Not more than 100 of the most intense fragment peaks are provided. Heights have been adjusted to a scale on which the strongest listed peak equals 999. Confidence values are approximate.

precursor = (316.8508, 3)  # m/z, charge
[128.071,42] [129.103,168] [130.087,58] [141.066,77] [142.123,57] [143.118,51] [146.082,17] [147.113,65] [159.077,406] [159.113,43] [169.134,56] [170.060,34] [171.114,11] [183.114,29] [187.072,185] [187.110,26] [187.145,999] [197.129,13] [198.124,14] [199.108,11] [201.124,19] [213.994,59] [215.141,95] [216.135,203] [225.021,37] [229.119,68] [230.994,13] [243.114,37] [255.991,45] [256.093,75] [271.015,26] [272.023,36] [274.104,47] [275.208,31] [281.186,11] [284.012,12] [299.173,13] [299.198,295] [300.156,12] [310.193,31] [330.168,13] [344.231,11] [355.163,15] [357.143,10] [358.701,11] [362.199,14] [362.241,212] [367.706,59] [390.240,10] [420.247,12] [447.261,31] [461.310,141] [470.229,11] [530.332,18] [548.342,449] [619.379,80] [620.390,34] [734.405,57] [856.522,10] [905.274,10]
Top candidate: TIDASVSKK
Reliability: 99%
Could also be: none
PTMs: none
Molecular formula: C40H73N11O15
Monoisotopic mass: 947.5288 Da
Intensity explained: 78%
Cleavages seen: 7 of 8
Organism: Homo sapiens
Stretches of unproven order: T1-I2
Assignments:
  129.103 y1-18
  130.087 y1-17
  141.066 AS-18 internal
  147.113 y1
  159.077 AS internal
  159.113 SV-28 internal
  187.072 DA internal
  187.110 SV internal
  187.145 a2
  197.129 b2-18
  198.124 SK-18 internal
  201.124 ID-28 internal
  215.141 b2
  216.135 SK internal
  229.119 ID internal
  256.093 DAS-18 internal
  274.104 DAS internal
  275.208 y2
  300.156 IDA internal
  310.193 y6^2
  330.168 b3
  344.231 y3-18
  358.701 y7-18^2
  362.241 y3
  367.706 y7^2
  461.310 y4
  470.229 b5-18
  530.332 y5-18
  548.342 y5
  619.379 y6
  734.405 y7

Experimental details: The sample comes from Homo sapiens. Proteins were proteolysed with trypsin. The peptide ions were fragmented by HCD.